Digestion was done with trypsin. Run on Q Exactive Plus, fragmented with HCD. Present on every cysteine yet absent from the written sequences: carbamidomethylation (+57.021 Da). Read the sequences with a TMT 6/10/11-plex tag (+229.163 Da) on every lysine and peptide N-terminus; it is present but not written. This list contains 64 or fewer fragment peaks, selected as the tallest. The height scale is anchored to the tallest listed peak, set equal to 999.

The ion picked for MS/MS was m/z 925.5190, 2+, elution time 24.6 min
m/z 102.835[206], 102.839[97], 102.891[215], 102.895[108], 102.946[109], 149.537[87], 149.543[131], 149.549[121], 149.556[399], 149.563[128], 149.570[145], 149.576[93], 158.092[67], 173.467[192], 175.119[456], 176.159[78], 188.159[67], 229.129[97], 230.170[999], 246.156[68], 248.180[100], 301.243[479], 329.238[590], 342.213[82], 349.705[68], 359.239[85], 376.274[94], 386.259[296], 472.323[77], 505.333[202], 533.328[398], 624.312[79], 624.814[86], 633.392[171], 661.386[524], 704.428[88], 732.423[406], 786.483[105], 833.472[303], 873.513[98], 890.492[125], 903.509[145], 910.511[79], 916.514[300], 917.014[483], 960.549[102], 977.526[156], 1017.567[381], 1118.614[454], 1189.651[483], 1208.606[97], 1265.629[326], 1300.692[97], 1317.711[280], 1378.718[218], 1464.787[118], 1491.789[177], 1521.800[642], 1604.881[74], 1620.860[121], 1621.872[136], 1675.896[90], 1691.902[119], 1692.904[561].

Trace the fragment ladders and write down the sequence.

Precursor m/z 925.5190 at 2+ works out to 1849.023 Da neutral mass.

The y ions, taken from the C-terminus, build up from water plus a proton (19.018):
y1 175.119: +156.101 = R
y2 246.156: +71.037 = A
y3 359.239: +113.083 = L/I
y4 472.323: +113.084 = L/I
y 786.483: +314.160 = residues not identified by this step
y 873.513: +87.030 = S
y 960.549: +87.036 = S
y 1017.567: +57.018 = G
y 1118.614: +101.047 = T
y 1189.651: +71.037 = A
y 1317.711: +128.060 = Q
y 1464.787: +147.076 = F
y 1521.800: +57.013 = G
Step from the last y ion to MH+: 328.23 = V with the terminal +229.16

Stepping through the b ions from the N-terminus, beginning from a proton (1.007):
b1 329.238: +328.231 = V with the terminal +229.16
b2 386.259: +57.021 = G
b3 533.328: +147.069 = F
b4 661.386: +128.058 = Q
b5 732.423: +71.037 = A
b6 833.472: +101.049 = T
b7 890.492: +57.020 = G
b8 977.526: +87.034 = S
b 1208.606: +231.080 = a gap that could be A + C(+57.02)
b 1265.629: +57.023 = G
b 1378.718: +113.089 = L/I
b 1491.789: +113.071 = L/I
b 1604.881: +113.092 = L/I
From the final b ion to the full peptide (MH+, water subtracted): 227.14 = a gap that could be A + R, or L/I + N, or Q + V

The complement of y 786.483 lies 144.05 from b 1208.606: a gap that could be G + S

That gives VGFQATGSS[144.05 Da]GLLLAR; these steps do not settle the rest. L = Leu or Ile.

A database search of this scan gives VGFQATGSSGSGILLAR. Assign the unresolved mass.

GS accounts for the 144.05 gap (calc. 144.053).
Calculated mass 1849.026 Da; observed 1849.023 Da.

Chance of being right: 0.99
Peaks accounted for:
| m/z | ion |
|---|---|
| 175.119 | y1 |
| 246.156 | y2 |
| 359.239 | y3 |
| 472.323 | y4 |
| 786.483 | y8 |
| 873.513 | y9 |
| 960.549 | y10 |
| 1017.567 | y11 |
| 1118.614 | y12 |
| 1189.651 | y13 |
| 1317.711 | y14 |
| 1464.787 | y15 |
| 1521.800 | y16 |
| 329.238 | b1 |
| 386.259 | b2 |
| 533.328 | b3 |
| 661.386 | b4 |
| 732.423 | b5 |
| 833.472 | b6 |
| 890.492 | b7 |
| 977.526 | b8 |
| 1208.606 | b11 |
| 1265.629 | b12 |
| 1378.718 | b13 |
| 1491.789 | b14 |
| 1604.881 | b15 |
| 158.092 | y1-17 |
| 229.129 | y2-17 |
| 342.213 | y3-17 |
| 1300.692 | y14-17 |
| 301.243 | a1 |
| 505.333 | a3 |
| 633.392 | a4 |
| 704.428 | a5 |
| 916.514 | parent-18^2 |
| 917.014 | parent-17^2 |
| 230.170 | cleaved tag |